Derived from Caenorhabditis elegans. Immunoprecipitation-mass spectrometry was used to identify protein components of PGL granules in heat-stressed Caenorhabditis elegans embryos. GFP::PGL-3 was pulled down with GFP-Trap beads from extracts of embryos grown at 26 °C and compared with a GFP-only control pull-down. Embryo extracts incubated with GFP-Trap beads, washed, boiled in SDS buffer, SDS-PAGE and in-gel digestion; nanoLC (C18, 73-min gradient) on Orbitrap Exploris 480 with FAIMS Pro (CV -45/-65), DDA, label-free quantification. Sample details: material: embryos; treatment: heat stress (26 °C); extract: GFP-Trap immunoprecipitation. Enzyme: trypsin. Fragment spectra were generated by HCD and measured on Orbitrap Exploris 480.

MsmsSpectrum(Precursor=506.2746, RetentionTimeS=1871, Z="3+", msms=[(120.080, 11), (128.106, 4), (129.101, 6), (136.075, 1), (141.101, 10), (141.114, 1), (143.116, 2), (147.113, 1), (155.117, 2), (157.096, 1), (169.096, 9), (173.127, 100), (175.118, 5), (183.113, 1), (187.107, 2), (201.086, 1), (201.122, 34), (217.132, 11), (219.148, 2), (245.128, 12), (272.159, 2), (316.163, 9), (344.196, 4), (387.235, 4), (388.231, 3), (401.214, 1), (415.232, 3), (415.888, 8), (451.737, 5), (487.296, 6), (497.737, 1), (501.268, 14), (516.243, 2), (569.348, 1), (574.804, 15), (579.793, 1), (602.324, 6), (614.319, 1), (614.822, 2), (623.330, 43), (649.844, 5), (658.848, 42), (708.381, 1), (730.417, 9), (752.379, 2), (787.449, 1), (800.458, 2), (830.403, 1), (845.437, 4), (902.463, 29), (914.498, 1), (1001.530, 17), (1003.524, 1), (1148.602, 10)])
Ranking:
1. TVAPFVGDKDVNVR, 99%
Modifications: none; Chemical formula: C67H109N19O21; Calculated monoisotopic mass: 1515.8045 Da; Protein match: Zygote defective protein 9 (zyg-9, G5EEM5); Protein positions: 812-825; Taxon: Caenorhabditis elegans; Neutral mass: 1515.802 Da; Residues whose order the peaks leave open: N12-V13
Ions assigned:
173.127: a2
623.330: y11++
658.848: y12++
201.122: b2
902.463: y8
1001.530: y9
574.804: y10++
501.268: y9++
245.128: internal PF
217.132: internal PF-CO
120.080: Imm-F
141.101: internal AP-CO
1148.602: y10
316.163: internal APF
169.096: internal AP
730.417: y6
415.888: y11+++
487.296: y4
602.324: y5
129.101: internal VG-CO
451.737: y8++
175.118: y1
649.844: y12-H2O++
845.437: y7
344.196: internal PFV
388.231: y3
415.232: internal VAPF
272.159: b3
614.822: y11-NH3++
516.243: internal PFVGD
708.381: y13++
614.319: y11-H2O++
183.113: b2-H2O
401.214: internal PFVG
157.096: internal VG